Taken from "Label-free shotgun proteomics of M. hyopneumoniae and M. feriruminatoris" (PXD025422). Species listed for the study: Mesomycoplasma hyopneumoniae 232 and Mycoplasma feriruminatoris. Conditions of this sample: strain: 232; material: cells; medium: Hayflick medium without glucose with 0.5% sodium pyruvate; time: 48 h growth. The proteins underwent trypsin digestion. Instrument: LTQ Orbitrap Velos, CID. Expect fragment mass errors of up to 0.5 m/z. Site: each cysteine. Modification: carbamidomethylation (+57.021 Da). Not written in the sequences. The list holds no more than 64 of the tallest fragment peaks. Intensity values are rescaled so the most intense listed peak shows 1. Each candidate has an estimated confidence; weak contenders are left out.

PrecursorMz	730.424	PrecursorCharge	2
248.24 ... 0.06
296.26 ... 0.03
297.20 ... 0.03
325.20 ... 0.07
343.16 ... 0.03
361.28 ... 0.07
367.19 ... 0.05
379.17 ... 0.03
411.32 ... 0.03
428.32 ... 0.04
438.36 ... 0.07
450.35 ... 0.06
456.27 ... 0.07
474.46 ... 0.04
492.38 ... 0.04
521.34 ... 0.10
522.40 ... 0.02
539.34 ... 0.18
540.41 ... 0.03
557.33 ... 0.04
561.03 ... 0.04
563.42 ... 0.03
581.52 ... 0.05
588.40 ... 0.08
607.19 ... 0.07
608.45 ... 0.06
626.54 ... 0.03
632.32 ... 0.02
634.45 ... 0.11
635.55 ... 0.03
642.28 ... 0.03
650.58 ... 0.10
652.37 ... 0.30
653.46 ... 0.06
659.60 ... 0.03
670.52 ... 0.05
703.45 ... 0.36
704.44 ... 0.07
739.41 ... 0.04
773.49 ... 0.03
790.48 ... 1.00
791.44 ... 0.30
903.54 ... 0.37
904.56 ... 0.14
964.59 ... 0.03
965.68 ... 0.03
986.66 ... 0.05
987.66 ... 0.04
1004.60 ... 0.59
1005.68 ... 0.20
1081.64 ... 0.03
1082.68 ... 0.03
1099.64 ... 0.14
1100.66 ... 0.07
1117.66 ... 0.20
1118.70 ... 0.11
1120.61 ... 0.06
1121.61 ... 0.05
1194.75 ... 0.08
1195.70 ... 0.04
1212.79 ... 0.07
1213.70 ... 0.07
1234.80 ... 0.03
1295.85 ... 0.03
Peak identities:
m/z 790.48: y7
m/z 1004.60: y9
m/z 903.54: y8
m/z 703.45: y6
m/z 652.37: b7-H2O
m/z 791.44: y7 iso1
m/z 1005.68: y9 iso1
m/z 1117.66: y10
m/z 539.34: b6-H2O
m/z 1099.64: b11
m/z 904.56: y8 iso1
m/z 1118.70: y10 iso1
m/z 650.58: y12-H2O 2+
m/z 588.40: y5
m/z 1194.75: b12-H2O
m/z 361.28: y3
m/z 456.27: b5
m/z 704.44: y6 iso1
m/z 438.36: b5-H2O
m/z 325.20: b4-H2O
m/z 653.46: b7-H2O iso1
m/z 248.24: y2
m/z 670.52: b7
m/z 557.33: b6
m/z 739.41: b8-H2O
m/z 474.46: y4
m/z 428.32: a5
m/z 343.16: b4
m/z 1295.85: b13-H2O
m/z 540.41: b6-H2O iso1
m/z 773.49: y7-NH3
m/z 1082.68: b11-NH3
m/z 1081.64: b11-H2O
Best match: AASILTISDNLITK, high, 99%
Mods: none
Cleavages seen: 9 of 13
Organism: Mesomycoplasma hyopneumoniae
Observed mass: 1458.833 Da